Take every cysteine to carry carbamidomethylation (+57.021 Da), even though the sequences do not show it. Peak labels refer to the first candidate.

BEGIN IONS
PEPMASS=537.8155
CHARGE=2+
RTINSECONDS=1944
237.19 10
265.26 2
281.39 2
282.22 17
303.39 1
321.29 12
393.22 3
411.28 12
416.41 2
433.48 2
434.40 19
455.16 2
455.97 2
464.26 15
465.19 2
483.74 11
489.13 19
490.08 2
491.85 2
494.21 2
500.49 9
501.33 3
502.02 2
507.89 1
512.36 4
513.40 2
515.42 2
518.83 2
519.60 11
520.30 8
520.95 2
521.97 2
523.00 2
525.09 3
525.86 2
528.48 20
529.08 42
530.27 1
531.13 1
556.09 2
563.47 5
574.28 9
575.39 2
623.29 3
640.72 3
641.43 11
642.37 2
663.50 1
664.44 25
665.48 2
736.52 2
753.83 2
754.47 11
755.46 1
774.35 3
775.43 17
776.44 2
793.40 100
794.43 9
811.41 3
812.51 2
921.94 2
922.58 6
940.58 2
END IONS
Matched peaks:
- y3 +PAK[+6.0201], 321.29
- y4 +L, 434.40
- y5 +E, 563.47
- y6 +T, 664.44
- y7 +E, 793.40
- y8 2+ +K[+6.0201], 464.26
- b2 +FK[+6.0201], 282.22
- b3 +E, 411.28
- b4 +T, 512.36
- b5 +E, 641.43
- b6 +L, 754.47
- b8 +PA, 922.58
- y4-H2O, 416.41
- y7-H2O, 775.43
- b3-H2O, 393.22
- b5-H2O, 623.29
- b6-H2O, 736.52
- precursor-H2O 2+, 529.08
- b5 M+1, 642.37
- y6 M+1, 665.48
- b6 M+1, 755.46
- y7 M+1, 794.43
Assignment: FK[+6.0201]ETELPAK[+6.0201] (confidence 99%)
Modifications: a heavy SILAC label on K2 and a heavy SILAC label on K9; Monoisotopic mass: 1073.6160 Da; Matched intensity: 66%; Precursor neutral mass: 1073.616 Da

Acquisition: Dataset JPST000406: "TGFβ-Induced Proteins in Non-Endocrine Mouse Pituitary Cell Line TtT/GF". Species sampled: Mus musculus. Sample details: strain: TtT/GF; material: cultured cells; silac mix: vehicle (light) and SB431542 TGFβ receptor I inhibitor (heavy); fraction: fraction 10. Proteolysis was carried out with trypsin. The spectra were recorded on LTQ Orbitrap. MS2 resolution: low (0.5 m/z tolerance).